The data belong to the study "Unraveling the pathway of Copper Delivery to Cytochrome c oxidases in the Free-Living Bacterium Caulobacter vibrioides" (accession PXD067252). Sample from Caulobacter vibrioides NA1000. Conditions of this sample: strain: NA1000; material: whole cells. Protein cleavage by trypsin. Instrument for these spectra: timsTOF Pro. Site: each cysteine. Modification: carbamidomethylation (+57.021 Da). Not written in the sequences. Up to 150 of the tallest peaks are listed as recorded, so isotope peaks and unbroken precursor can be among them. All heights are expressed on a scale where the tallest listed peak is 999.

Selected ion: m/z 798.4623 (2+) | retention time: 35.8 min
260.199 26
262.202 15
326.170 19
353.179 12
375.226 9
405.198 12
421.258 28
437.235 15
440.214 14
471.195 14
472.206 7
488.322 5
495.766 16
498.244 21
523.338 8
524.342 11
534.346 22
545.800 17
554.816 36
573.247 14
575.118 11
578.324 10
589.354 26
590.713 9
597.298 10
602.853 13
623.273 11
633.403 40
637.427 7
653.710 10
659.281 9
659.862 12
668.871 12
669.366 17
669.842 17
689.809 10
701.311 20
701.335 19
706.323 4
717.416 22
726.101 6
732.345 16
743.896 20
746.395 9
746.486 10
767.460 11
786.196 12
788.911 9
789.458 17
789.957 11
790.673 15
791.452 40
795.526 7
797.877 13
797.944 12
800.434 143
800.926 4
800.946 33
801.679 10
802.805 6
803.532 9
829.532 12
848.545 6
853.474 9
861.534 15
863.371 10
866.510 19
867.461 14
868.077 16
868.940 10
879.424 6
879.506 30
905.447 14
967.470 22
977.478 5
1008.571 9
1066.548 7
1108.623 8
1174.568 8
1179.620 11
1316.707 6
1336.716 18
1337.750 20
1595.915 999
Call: RPGLVIGADQTLDLK
Conf.: 90%
Also possible: none found
Calculated mass: 1594.9043 Da; Error: +3.6 ppm; Share of listed intensity explained: 56%; Bond coverage: 6 of 14; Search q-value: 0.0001; Source protein: Nucleoside triphosphate pyrophosphatase (CC_0002, Q9AC58); Taxon: Caulobacter vibrioides; Precursor neutral mass: 1594.910 Da
Annotation: 260.20 [y2], 375.23 [y3], 495.77 [b10-NH3++], 523.34 [b5], 545.80 [b11-H2O++], 554.82 [b11++], 578.32 [y11-NH3++], 589.35 [y5], 659.86 [b13-H2O++], 668.87 [b13++], 669.37 [b13++ 13C], 717.42 [y6], 789.46 [parent-H2O++], 789.96 [parent-H2O++ 13C], 879.51 [b9], 1108.62 [b11], 1336.72 [b13], 1595.92 [parent]